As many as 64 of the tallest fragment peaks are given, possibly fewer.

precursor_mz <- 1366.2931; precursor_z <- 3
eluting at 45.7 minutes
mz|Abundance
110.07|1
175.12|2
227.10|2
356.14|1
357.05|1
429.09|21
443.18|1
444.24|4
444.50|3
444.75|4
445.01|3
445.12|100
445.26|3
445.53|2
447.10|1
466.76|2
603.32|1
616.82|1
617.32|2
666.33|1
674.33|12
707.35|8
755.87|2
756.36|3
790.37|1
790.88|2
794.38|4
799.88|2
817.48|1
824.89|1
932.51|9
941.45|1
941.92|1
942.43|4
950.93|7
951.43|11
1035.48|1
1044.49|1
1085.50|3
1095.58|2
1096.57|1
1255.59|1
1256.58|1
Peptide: (+304.21)-LRNEDYHDYSSTDVSPEESPSEGLGSFSPGSYQR [fairly confident]
PTMs: an iTRAQ 8-plex tag on the N-terminus; Chemical formula: C168[13C]7H258N47[15N]O66; Monoisotopic mass: 4095.8513 Da; Explained intensity: 36%; Cleavages seen: 13 of 33; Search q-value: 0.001; Precursor neutral mass: 4095.857 Da
What each peak is: 110.07 is imm H, 175.12 is y1, 356.14 is internal PEE, 443.18 is internal SPEE, 466.76 is b5++, 616.82 is b7++, 674.33 is b8++, 707.35 is y6, 755.87 is b9++, 756.36 is b9++ iso1, 790.37 is b10-H2O++, 790.88 is b10-NH3++, 794.38 is y7, 817.48 is b4, 932.51 is b5, 941.45 is y8, 941.92 is b13-H2O++, 942.43 is b13-NH3++, 950.93 is b13++, 951.43 is b13++ iso1, 1035.48 is b15-NH3++, 1085.50 is y10, 1095.58 is b6, 1096.57 is b6 iso1, 1255.59 is y12, 1256.58 is b19-NH3++

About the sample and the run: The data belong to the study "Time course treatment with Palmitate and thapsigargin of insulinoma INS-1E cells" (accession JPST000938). The sample material stems from Rattus rattus. Proteins digested, iTRAQ 8-plex labelled, pooled, fractionated by liquid chromatography (fractions each run separately), analysed by LC-MS/MS on LTQ Orbitrap Velos. Protease: trypsin. Instrument and fragmentation method: LTQ Orbitrap Velos, HCD.